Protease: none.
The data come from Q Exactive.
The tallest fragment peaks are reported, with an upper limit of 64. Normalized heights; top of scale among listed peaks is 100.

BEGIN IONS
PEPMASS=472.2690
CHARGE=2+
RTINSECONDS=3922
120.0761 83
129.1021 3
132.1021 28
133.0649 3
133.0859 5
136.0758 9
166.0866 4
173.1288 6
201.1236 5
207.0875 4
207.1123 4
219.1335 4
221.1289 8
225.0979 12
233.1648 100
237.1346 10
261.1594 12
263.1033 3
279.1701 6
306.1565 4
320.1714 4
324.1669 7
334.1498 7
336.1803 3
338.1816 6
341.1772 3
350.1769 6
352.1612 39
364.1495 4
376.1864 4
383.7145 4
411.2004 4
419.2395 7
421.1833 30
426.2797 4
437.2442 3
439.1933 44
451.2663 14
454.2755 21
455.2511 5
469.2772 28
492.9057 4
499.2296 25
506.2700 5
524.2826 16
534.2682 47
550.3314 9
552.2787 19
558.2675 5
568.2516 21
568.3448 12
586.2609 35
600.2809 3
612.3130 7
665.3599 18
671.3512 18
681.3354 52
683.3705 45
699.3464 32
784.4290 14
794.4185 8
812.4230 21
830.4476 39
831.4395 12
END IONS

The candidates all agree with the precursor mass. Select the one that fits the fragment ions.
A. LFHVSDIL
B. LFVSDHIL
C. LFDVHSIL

C, which is LFDVHSIL. Per candidate, the matched b and y ions number 7 for A, 7 for B and 11 for C.

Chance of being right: 0.99
Ions assigned:
m/z 132.1021: y1
m/z 469.2772: y4
m/z 568.3448: y5
m/z 683.3705: y6
m/z 830.4476: y7
m/z 261.1594: b2
m/z 376.1864: b3
m/z 612.3130: b5
m/z 699.3464: b6
m/z 350.1769: b6++
m/z 812.4230: b7
m/z 451.2663: y4-H2O
m/z 550.3314: y5-H2O
m/z 665.3599: y6-H2O
m/z 681.3354: b6-H2O
m/z 794.4185: b7-H2O
m/z 233.1648: a2
m/z 671.3512: a6
m/z 784.4290: a7
m/z 173.1288: int(SI-CO)
m/z 201.1236: int(SI)
m/z 207.0875: int(HS-H2O)
m/z 225.0979: int(HS)
m/z 237.1346: int(VH)
m/z 263.1033: int(FD)
m/z 306.1565: int(VHS-H2O)
m/z 320.1714: int(HSI-H2O)
m/z 324.1669: int(VHS)
m/z 338.1816: int(HSI)
m/z 352.1612: int(DVH)
m/z 439.1933: int(DVHS)
m/z 499.2296: int(FDVH)